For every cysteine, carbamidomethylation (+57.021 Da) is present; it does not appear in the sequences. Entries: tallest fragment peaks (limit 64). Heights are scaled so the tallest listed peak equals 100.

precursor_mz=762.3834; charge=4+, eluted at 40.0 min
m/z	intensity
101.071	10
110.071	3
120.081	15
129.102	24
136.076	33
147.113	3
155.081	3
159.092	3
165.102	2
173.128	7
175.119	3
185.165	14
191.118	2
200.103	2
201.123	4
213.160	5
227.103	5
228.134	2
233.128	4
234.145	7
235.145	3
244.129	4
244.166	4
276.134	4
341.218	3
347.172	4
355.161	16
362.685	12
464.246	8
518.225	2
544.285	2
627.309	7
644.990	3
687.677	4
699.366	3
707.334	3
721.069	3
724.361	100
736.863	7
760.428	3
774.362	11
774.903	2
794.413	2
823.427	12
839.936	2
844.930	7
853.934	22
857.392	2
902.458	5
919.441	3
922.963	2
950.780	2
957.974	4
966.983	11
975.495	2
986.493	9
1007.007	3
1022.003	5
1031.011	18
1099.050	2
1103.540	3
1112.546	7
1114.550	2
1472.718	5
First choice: KFIW[Dioxidation]TNHKFNVTGTPEQYVPYSTTR
Confidence: speculative
Runners-up: n/a
Observed mass: 3045.504 Da
Annotated peaks: 101.071 [Imm-Q], 110.071 [Imm-H], 120.081 [Imm-F], 136.076 [Imm-Y], 159.092 [Imm-W], 173.128 [internal VT-CO], 175.119 [y1], 201.123 [internal VT], 227.103 [internal PE], 355.161 [internal PEQ], 362.685 [y6²⁺], 464.246 [y4], 518.225 [internal PEQY], 544.285 [b8²⁺], 627.309 [y5], 644.990 [b16³⁺], 687.677 [b17³⁺], 707.334 [y6-NH3], 724.361 [y6], 774.903 [b12²⁺], 794.413 [b13-H2O²⁺], 823.427 [y7], 844.930 [b14-H2O²⁺], 853.934 [b14²⁺], 902.458 [b15²⁺], 957.974 [b16-H2O²⁺], 966.983 [b16²⁺], 986.493 [y8], 1022.003 [b17-H2O²⁺], 1031.011 [b17²⁺], 1103.540 [b18-H2O²⁺], 1112.546 [b18²⁺], 1114.550 [y9]

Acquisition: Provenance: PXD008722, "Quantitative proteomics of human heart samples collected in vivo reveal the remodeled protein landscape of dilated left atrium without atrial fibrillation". Taxonomy: Homo sapiens. Conditions of this sample: material: right atrium biopsy; clinical group: mitral valve regurgitation; fraction: 6. Digestion of the proteins employed trypsin. MS/MS on Q Exactive, fragmentation by HCD.